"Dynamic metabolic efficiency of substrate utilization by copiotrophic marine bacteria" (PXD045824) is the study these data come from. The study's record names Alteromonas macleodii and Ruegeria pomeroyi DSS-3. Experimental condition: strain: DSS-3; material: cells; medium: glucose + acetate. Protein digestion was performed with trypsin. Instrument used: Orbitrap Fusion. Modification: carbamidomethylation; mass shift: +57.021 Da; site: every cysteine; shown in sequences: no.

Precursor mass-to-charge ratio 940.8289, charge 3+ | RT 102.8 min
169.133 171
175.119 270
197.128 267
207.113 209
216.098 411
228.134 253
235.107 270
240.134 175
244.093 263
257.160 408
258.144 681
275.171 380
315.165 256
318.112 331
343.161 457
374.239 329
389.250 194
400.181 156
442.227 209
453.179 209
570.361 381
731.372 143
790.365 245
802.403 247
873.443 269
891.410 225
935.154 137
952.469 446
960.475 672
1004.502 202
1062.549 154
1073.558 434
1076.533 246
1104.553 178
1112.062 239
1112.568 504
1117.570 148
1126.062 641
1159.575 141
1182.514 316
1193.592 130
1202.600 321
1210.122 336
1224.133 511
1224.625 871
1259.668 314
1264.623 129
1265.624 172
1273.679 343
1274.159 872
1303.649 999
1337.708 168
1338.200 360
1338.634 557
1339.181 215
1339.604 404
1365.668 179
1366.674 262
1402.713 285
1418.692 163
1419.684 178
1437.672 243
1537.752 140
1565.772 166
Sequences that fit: {"AYVTSDALRGEQMLRPDFTVPVVQK": 0.90}
Modified residues: none
Calculated monoisotopic mass: 2819.4640 Da
Error: +0.3 ppm
Share of listed intensity explained: 31%
Bonds covered: 6 of 24
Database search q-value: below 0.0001
Taxon: Ruegeria pomeroyi
Order not fixed by the main ion series: A1-Y2, V3-D17, F18-T19, P21-V22, Q24-K25
Annotation: 275.171: y2; 374.239: y3; 570.361: y5; 235.107: b2; 952.469: b17^2; 1076.533: b19^2; 1126.062: b20^2; 1224.133: b22^2; 257.160: y2-18; 258.144: y2-17; 960.475: b9-17; 207.113: a2; 935.154: parent-17^3; 1224.625: b22^2 isotope